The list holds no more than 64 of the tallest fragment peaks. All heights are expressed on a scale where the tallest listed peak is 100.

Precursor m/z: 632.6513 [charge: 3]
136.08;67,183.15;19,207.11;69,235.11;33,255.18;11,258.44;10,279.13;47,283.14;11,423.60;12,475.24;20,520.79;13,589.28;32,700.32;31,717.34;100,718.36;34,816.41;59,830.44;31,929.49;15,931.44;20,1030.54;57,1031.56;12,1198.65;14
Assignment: AYTTFNPATLVQNWNR (confidence 99%)
Mods: none; Theoretical neutral mass: 1894.9326 Da; Intensity explained: 71%; Backbone bonds with an ion: 8 of 15
Fragment assignments: 717.34: y(5), 207.11: a(2), 136.08: Y immonium, 816.41: y(6), 1030.54: y(8), 235.11: b(2), 589.28: y(4), 700.32: y(5)-NH3, 475.24: y(3), 929.49: y(7), 1198.65: y(10), 283.14: internal NPA

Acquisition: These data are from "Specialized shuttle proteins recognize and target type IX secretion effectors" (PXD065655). Sample: Flavobacterium johnsoniae. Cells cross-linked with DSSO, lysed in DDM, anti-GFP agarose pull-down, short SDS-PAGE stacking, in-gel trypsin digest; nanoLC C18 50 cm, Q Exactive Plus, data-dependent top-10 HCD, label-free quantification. The sample: strain: CJ1827 (streptomycin-resistant derivative of ATCC 17061); material: cell lysate; medium: Casitone Yeast Extract (CYE); extract: anti-GFP co-immunoprecipitation after DSSO cross-linking. Proteins were proteolysed with trypsin. Run on Q Exactive Plus. The peak lists were processed by MaxQuant, which moves fragments of known charge to their 1+ m/z.